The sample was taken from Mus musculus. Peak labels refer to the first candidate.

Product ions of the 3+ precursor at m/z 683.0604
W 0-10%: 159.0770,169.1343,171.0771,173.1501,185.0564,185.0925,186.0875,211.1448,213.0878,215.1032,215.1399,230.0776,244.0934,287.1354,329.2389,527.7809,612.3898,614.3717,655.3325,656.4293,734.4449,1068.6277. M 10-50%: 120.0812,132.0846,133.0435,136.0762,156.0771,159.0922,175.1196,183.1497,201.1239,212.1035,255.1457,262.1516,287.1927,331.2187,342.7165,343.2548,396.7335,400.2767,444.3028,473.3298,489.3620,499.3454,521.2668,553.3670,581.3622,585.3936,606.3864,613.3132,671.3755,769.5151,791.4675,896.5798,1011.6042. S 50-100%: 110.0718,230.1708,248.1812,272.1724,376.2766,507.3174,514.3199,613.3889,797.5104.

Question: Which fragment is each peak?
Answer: 230.1708: whole tag | 376.2766: y1 | 797.5104: b6 | 507.3174: y2 | 613.3889: b4 | 514.3199: b3 | 606.3864: y3 | 791.4675: y5 | 400.2767: b2 | 585.3936: a4 | 1011.6042: b8 | 896.5798: b7 | 287.1927: b1 | 769.5151: a6 | 287.1354: internal TGQ | 734.4449: y4 | 1068.6277: b9

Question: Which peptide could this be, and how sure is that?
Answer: (+229.16)-GLNVALVN(+0.98)GSTGQVMK(+229.16)
Estimated confidence: 99%

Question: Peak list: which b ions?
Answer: b1, b2, b3, b4, b6, b7, b8 and b9.

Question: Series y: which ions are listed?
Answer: y1, y2, y3, y4 and y5.